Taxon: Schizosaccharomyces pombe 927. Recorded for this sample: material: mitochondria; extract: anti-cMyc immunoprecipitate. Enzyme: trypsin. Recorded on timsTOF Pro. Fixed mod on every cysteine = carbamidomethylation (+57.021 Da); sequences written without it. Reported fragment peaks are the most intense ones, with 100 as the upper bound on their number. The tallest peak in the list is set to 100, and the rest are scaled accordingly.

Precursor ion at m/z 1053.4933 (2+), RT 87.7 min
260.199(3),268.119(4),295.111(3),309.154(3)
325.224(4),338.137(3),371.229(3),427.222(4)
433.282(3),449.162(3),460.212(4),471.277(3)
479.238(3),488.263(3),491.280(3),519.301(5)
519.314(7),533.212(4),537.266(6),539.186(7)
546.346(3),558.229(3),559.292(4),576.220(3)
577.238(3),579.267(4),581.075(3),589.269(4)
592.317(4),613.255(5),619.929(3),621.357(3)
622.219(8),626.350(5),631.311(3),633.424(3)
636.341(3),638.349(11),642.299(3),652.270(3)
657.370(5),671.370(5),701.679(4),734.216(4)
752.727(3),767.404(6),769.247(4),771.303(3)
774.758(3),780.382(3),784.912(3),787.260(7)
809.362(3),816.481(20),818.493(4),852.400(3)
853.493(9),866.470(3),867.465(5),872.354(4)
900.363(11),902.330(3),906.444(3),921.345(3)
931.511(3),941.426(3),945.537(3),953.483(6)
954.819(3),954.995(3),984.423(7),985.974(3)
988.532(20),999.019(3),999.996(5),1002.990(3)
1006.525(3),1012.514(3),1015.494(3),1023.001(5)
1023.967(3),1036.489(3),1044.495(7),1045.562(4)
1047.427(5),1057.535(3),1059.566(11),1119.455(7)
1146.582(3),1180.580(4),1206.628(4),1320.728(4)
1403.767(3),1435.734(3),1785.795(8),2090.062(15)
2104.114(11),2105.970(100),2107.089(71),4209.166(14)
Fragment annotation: 260.199 (y2+); 519.314 (y5+); 816.481 (y8+); 931.511 (y9+); 988.532 (y10+); 1059.566 (y11+); 1206.628 (y12+); 906.444 (y17++); 295.111 (b2+); 539.186 (b4+); 787.260 (b6+); 900.363 (b7+); 1047.427 (b8+); 622.219 (b5-H2O+); 769.247 (b6-H2O+); 872.354 (a7+); 1044.495 (p-H2O++); 2105.970 (p+)
Peptide matches: {"M[+15.9949]FDETM[+15.9949]LFAGDPSISTALK": 0.99}
Elemental formula: C92H144N20O32S2
Error: +1.1 ppm
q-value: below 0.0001
Measured neutral mass: 2104.972 Da
Further peaks fit a co-eluting peptide: ISGLSNVQAEELVEFSSGIK [z=2] - 371.229 (b4+); 491.280 (y5+); 638.349 (y6+); 671.370 (b7+)